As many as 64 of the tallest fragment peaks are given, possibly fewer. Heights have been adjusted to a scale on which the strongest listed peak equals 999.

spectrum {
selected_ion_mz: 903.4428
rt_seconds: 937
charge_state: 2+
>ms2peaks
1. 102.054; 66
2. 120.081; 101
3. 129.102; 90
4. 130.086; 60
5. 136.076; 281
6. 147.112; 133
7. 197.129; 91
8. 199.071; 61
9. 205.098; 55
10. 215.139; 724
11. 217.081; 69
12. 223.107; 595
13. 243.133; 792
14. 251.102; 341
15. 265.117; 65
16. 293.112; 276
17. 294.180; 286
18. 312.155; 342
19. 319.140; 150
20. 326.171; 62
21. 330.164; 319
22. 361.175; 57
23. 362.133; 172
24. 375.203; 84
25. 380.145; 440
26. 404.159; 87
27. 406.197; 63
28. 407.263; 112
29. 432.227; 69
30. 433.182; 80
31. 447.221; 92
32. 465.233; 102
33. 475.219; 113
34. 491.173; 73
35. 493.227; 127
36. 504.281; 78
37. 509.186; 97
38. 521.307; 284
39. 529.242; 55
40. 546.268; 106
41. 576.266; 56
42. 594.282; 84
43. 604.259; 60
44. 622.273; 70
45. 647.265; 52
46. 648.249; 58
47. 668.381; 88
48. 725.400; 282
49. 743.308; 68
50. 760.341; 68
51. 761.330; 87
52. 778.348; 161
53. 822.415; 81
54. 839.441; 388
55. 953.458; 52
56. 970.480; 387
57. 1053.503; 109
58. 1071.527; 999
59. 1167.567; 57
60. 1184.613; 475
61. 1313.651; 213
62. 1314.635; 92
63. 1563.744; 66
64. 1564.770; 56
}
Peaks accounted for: 147.112 is y(1) +K, 294.180 is y(2) +F, 407.263 is y(3) +L, 521.307 is y(4) +N, 668.381 is y(5) +F, 725.400 is y(6) +G, 839.441 is y(7) +N, 970.480 is y(8) +M, 1071.527 is y(9) +T, 1184.613 is y(10) +I, 1313.651 is y(11) +E, 1563.744 is y(13) +SY, 243.133 is b(2) +LE, 330.164 is b(3) +S, 493.227 is b(4) +Y, 622.273 is b(5) +E, 129.102 is y(1)-H2O, 130.086 is y(1)-NH3, 504.281 is y(4)-NH3, 822.415 is y(7)-NH3, 953.458 is y(8)-NH3, 1053.503 is y(9)-H2O, 312.155 is b(3)-H2O, 475.219 is b(4)-H2O, 604.259 is b(5)-H2O, 215.139 is a(2), 465.233 is a(4), 199.071 is ES-H2O internal, 205.098 is GF internal, 217.081 is ES internal, 223.107 is SY-CO internal, 251.102 is SY internal, 265.117 is YE-CO internal, 293.112 is YE internal, 319.140 is NGF internal, 362.133 is ESY-H2O internal, 375.203 is FNL internal, 380.145 is ESY internal, 404.159 is TMNG internal, 406.197 is YEI internal, 432.227 is GFNL internal, 433.182 is NGFN internal, 509.186 is ESYE internal, 102.054 is immonium E, 120.081 is immonium F, 136.076 is immonium Y
Rank 1: LESYEITMNGFNLFK - confident, 99%
Calculated mass: 1804.8706 Da; Precursor mass error: +0.3 ppm; Share of listed intensity explained: 88%; Cleavages seen: 13 of 14; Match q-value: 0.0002

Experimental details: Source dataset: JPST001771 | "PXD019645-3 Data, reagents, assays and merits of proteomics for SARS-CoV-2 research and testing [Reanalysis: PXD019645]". Sample conditions: material: cells. Digestion protease: trypsin. MS used: Orbitrap Fusion Lumos.